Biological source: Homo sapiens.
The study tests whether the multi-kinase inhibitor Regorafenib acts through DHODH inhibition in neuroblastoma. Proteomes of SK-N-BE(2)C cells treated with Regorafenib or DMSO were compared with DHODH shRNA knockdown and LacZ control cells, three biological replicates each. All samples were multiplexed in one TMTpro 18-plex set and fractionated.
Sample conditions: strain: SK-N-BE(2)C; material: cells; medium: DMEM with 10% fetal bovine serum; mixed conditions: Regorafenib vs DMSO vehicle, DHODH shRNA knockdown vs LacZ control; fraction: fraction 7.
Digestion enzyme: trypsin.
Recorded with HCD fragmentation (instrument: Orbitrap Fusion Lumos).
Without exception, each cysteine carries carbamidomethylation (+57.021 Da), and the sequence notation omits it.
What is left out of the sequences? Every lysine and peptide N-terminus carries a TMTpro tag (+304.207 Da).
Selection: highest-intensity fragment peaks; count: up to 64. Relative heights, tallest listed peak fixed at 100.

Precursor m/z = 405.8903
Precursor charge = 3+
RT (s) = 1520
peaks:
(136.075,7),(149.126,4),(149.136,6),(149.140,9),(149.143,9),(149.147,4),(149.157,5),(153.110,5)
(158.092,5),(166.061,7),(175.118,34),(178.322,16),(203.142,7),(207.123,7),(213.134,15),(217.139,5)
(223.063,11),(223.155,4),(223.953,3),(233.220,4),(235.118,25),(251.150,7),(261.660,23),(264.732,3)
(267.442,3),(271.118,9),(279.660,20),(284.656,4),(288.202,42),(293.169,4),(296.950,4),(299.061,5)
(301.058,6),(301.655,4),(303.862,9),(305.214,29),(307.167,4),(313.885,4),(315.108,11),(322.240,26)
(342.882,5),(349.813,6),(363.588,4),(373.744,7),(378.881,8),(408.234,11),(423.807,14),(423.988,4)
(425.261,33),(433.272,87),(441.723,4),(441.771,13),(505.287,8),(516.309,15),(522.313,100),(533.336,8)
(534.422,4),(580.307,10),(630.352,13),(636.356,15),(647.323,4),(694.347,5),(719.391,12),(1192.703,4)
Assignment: QM[Oxidation]NPHIR, 0.99
PTMs: oxidation on M2
Chemical formula: C45[13C]7H87N15[15N]2O14S
Error: -2.0 ppm
Backbone bonds with an ion: 6 of 6
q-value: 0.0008
From protein: Ubiquitin-like modifier-activating enzyme 1 (UBA1, P22314)
Neutral mass: 1214.649 Da
Order taken from the database: none
Matched peaks: 522.313 = y4; 433.272 = b1; 288.202 = y2; 175.118 = y1; 425.261 = y3; 305.214 = tag ion; 235.118 = int(PH); 261.660 = y4^2; 516.309 = b2-64; 213.134 = y3^2; 636.356 = y5; 630.352 = b3-64; 719.391 = y6-64; 408.234 = y3-17; 580.307 = b2; 505.287 = y4-17; 251.150 = int(HI); 207.123 = int(PH-28); 158.092 = y1-17; 694.347 = b3; 223.155 = int(HI-28)